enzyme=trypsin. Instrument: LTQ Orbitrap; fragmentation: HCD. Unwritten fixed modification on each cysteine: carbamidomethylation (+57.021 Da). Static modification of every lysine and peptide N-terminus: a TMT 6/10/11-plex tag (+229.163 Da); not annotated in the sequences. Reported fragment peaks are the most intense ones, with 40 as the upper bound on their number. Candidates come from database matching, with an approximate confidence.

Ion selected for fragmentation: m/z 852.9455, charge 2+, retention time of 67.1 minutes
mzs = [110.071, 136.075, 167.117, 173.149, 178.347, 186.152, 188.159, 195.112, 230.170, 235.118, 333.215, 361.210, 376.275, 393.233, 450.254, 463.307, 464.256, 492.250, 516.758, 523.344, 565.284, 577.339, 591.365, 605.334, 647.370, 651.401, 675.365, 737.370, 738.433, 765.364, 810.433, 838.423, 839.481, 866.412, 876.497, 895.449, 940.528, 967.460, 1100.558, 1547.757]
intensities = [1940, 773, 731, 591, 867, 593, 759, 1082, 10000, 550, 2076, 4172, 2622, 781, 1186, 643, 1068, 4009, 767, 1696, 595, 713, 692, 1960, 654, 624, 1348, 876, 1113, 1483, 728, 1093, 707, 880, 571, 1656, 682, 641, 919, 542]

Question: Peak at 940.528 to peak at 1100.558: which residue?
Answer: The residue matching the gap of 160.030 is cysteine (C) with carbamidomethylation, residue mass 160.031.

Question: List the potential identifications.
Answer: MMLCTTSQFK
P(correct): 0.99

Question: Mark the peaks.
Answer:
376.275,y1
523.344,y2
651.401,y3
738.433,y4
839.481,y5
940.528,y6
1100.558,y7
361.210,b1
492.250,b2
605.334,b3
765.364,b4
866.412,b5
967.460,b6
333.215,a1
464.256,a2
577.339,a3
737.370,a4
230.170,whole tag